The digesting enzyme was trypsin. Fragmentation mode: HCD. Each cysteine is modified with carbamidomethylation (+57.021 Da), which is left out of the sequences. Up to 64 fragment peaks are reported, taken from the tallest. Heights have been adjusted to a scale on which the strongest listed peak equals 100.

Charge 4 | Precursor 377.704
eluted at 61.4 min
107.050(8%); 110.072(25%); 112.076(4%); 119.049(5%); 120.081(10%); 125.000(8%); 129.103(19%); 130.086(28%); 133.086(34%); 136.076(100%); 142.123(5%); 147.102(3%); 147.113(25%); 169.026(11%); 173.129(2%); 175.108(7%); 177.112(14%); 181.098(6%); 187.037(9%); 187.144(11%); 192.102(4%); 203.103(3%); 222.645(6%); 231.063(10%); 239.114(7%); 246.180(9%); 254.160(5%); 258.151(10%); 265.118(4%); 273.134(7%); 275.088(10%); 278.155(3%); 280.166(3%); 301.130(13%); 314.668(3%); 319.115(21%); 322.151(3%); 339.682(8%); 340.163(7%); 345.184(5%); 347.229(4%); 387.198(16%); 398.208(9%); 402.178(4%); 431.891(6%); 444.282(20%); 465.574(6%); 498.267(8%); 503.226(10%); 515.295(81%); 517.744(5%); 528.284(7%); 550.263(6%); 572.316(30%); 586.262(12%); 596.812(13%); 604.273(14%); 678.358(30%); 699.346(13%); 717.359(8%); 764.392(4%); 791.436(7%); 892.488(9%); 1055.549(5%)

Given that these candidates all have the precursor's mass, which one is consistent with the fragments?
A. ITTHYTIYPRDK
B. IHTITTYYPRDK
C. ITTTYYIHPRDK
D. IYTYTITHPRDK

Answer: A (ITTHYTIYPRDK). b and y ions that find a matching peak: 14 for A, 6 for B, 7 for C and 4 for D.

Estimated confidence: confident, 99%
Assignments: immonium H 110.07 | y1-H2O 129.10 | y1-NH3 130.09 | immonium Y 136.08 | y1 147.11 | internal TT-CO 175.11 | a2 187.14 | internal TT 203.10 | internal TH 239.11 | internal PR 254.16 | y4 2+ 258.15 | internal YT 265.12 | internal HY-CO 273.13 | internal HY 301.13 | internal TTH-H2O 322.15 | y5 2+ 339.68 | internal TTH 340.16 | y9 3+ 398.21 | internal THY 402.18 | y10 3+ 431.89 | y11 3+ 465.57 | y4-NH3 498.27 | internal TTHY 503.23 | y4 515.30 | y8 2+ 528.28 | y9 2+ 596.81 | y5 678.36 | b6-H2O 699.35 | b6 717.36 | y6 791.44 | y7 892.49 | y8 1055.55